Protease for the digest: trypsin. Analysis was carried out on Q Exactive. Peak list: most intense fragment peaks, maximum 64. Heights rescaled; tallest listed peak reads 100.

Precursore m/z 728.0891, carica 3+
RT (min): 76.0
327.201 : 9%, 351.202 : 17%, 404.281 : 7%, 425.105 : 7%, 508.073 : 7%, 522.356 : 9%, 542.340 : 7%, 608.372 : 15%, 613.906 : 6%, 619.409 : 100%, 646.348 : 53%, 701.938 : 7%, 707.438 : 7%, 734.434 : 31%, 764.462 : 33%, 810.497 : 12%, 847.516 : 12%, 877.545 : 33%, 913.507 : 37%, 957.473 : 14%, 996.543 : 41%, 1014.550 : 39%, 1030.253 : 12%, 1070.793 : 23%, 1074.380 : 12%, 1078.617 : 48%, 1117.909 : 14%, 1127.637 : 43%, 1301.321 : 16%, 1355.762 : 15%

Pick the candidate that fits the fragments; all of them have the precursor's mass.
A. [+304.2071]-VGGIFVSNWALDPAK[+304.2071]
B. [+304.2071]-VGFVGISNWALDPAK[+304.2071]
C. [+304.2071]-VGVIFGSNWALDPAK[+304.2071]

[+304.2071]-VGFVGISNWALDPAK[+304.2071], listed as B.

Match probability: 99%
Fragment annotation: b1 at 404.28, y2 at 522.36, b3 at 608.37, y3 at 619.41, b4 at 707.44, y4 at 734.43, b5 at 764.46, y5 at 847.52, b6 at 877.55, b8 at 1078.62